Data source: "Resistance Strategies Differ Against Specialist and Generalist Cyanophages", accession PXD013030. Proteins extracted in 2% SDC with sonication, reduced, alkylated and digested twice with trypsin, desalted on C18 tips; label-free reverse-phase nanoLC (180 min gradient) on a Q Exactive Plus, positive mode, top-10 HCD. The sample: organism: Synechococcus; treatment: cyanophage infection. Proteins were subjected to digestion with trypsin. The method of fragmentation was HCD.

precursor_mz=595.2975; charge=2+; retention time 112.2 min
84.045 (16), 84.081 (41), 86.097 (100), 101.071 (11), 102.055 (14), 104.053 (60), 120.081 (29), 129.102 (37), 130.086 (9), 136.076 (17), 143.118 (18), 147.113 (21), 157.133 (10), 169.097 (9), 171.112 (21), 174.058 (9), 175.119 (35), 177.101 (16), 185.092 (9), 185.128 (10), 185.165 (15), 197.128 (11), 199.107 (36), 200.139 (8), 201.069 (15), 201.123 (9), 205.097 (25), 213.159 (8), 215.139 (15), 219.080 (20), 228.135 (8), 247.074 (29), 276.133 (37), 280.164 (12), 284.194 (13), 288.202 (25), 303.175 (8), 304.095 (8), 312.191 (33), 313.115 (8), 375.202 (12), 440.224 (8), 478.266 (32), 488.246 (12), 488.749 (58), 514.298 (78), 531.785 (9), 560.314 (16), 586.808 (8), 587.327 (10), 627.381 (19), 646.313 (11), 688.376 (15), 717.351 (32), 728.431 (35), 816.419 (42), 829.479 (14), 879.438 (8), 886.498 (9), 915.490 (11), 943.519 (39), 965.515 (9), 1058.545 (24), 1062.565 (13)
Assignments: y1 at 175.119 | y2 at 288.202 | y4 at 514.298 | y5 at 627.381 | y6 at 728.431 | y7 at 829.479 | y8 at 886.498 | y9 at 943.519 | y10 at 1058.545 | b2 at 247.074 | b3 at 304.095 | a2 at 219.080 | internal TLP at 312.191 | imm. E-H2O at 84.045 | imm. L/I at 86.097 | imm. E at 102.055 | imm. M at 104.053
Interpretation: MDGGTTLPELR (0.99)
Modifications: none | Formula: C49H84N14O18S | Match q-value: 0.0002 | Precursor neutral mass: 1188.580 Da | Order taken from the database: P8-E9